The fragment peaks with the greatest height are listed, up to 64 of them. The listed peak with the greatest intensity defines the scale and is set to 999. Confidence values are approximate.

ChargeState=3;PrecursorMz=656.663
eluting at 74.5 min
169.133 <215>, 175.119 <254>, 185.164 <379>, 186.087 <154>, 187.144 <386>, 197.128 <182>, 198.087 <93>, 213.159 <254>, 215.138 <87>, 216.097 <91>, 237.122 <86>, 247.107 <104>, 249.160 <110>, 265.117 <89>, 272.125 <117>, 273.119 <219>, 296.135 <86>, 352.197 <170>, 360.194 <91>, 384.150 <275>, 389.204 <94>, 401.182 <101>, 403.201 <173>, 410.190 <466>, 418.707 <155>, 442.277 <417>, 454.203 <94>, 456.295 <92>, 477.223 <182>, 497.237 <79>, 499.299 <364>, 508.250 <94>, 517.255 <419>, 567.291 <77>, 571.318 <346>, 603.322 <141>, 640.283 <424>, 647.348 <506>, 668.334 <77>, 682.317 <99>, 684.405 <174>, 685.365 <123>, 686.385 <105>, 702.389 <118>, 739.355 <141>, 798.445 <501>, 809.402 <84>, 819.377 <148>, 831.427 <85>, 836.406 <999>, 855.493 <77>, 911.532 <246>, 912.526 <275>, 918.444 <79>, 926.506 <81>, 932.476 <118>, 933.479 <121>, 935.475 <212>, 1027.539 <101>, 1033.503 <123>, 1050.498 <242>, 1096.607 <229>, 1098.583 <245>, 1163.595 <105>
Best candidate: TLHSTQHLDVPVYGMNR
Confidence in the match: firm, 99%
Chemical formula: C85H134N26O26S | Calculated monoisotopic mass: 1966.9683 Da | Intensity explained: 42% | Bonds covered: 11 of 16 | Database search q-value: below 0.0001 | Protein: NAD kinase (nadK, Q5LPA9) | Species: Ruegeria pomeroyi | Neutral mass: 1966.967 Da | Order not fixed by the main ion series: T1-L2, S4-Q6, G14-N16
Annotation: 175.119 is y1, 187.144 is a2, 197.128 is b2-H2O, 215.138 is b2, 352.197 is b3, 360.194 is PVY internal, 403.201 is b7 2+, 410.190 is y7-NH3 2+, 418.707 is y7 2+, 454.203 is HSTQ internal, 477.223 is y4, 508.250 is b9-H2O 2+, 517.255 is b9 2+, 640.283 is y5, 668.334 is b6, 739.355 is y6, 819.377 is y7-NH3, 836.406 is y7, 918.444 is y8-NH3, 935.475 is y8, 1033.503 is b9, 1050.498 is y9, 1163.595 is y10
Probable second peptide in the scan: QSGQLNIEGPIR (2+), giving 216.097 is b2, 273.119 is b3, 442.277 is y4, 571.318 is y5, 684.405 is y6, 798.445 is y7, 911.532 is y8, 1096.607 is y10

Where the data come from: Species in the dataset: Alteromonas macleodii and Ruegeria pomeroyi DSS-3. Sample details: strain: DSS-3; material: cells; medium: acetate. Protease for the digest: trypsin. The experiment used Orbitrap Fusion as its mass spectrometer.